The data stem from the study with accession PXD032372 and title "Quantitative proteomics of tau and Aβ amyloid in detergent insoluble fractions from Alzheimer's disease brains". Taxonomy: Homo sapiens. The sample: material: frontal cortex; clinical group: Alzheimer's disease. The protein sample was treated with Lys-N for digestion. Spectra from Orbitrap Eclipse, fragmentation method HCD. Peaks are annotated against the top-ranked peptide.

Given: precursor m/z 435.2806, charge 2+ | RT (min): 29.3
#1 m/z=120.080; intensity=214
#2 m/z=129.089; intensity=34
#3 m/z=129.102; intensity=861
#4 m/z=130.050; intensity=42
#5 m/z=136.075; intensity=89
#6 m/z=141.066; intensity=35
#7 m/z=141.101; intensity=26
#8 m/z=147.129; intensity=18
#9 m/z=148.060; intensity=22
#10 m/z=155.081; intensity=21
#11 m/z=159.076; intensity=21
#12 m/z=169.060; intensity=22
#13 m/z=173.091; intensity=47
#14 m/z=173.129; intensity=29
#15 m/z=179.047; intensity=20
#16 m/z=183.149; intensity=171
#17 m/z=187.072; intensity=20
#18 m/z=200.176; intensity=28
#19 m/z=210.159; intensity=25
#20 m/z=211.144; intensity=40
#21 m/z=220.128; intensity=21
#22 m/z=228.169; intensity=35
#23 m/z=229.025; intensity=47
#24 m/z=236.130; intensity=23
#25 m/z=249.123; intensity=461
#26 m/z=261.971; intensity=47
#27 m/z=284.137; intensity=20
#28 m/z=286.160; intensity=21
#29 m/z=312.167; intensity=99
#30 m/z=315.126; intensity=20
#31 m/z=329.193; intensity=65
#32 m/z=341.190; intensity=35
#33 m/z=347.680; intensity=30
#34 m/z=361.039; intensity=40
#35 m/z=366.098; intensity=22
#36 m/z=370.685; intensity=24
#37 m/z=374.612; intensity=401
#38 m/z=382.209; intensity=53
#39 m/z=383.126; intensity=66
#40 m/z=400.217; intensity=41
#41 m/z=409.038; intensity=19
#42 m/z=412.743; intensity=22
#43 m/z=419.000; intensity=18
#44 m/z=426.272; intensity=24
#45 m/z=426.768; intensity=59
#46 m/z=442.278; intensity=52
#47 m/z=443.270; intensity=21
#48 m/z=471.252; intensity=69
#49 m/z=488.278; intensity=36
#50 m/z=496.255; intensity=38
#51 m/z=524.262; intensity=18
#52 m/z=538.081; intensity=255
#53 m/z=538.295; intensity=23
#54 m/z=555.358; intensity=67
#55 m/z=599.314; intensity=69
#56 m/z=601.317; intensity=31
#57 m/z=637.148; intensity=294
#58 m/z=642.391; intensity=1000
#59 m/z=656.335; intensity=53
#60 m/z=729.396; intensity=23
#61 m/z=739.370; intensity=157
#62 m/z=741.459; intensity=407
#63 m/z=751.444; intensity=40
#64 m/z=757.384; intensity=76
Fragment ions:
* 200.176 = a2
* 210.159 = b2-H2O
* 211.144 = b2-NH3
* 228.169 = b2
* 312.167 = y3-NH3
* 329.193 = y3
* 426.272 = prec-H2O++
* 426.768 = prec-NH3++
* 442.278 = y4
* 555.358 = y5
* 642.391 = y6
* 741.459 = y7
Leading candidate: KVSIIPRG (prob. 0.99)
Molecular formula: C39H72N12O10
Calculated mass: 868.5494 Da
Share of listed intensity explained: 30%
Backbone bonds with an ion: 5 of 7
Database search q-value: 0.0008
Protein match: Mitochondrial inner membrane m-AAA protease component AFG3L2 (AFG3L2, Q9Y4W6)
Protein's organism: Homo sapiens